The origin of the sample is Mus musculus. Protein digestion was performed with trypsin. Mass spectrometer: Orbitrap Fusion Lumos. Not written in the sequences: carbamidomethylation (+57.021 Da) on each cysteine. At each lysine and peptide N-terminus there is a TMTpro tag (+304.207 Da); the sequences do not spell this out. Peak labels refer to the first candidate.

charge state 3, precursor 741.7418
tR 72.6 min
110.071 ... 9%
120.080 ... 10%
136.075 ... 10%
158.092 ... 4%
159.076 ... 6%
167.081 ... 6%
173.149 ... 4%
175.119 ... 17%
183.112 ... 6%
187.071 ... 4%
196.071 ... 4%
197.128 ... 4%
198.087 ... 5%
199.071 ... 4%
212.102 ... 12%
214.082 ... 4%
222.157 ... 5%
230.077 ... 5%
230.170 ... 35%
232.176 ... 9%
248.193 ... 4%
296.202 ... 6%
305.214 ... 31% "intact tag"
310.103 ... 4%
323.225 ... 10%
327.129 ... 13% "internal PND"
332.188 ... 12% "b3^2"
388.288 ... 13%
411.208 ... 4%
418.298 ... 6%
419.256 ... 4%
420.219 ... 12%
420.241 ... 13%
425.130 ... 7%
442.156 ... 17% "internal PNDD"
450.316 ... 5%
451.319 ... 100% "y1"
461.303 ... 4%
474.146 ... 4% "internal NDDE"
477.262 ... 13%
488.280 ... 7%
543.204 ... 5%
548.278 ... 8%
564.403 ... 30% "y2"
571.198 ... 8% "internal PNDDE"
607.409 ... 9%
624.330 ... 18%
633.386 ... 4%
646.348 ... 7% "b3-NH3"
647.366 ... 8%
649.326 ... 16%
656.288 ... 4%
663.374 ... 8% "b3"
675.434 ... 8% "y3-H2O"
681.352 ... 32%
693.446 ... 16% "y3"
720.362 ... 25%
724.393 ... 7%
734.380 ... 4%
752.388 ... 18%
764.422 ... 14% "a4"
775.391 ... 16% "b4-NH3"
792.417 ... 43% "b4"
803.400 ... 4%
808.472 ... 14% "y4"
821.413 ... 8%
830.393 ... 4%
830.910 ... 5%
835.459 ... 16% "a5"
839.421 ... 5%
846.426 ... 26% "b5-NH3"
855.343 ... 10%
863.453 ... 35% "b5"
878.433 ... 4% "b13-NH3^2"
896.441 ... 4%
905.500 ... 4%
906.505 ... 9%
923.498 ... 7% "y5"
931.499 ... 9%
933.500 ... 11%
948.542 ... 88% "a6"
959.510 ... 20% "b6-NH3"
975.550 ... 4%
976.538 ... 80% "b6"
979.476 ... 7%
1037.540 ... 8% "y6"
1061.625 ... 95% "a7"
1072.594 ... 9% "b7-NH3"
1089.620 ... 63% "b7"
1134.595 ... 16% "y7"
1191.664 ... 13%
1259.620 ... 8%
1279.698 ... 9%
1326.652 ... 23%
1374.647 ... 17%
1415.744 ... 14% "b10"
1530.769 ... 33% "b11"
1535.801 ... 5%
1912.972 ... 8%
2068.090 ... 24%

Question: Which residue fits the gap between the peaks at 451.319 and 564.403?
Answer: The gap comes to 113.084. The residue that fits is leucine or isoleucine (L/I), residue mass 113.084.

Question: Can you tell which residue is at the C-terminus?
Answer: Lysine, written K.

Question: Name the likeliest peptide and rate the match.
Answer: SRDEALLPNDDELK
Certainty: secure, 99%
Close rivals: none

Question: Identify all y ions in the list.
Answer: y1, y2, y3, y4, y5, y6 and y7.

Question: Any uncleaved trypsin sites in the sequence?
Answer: It contains 1, located after R2.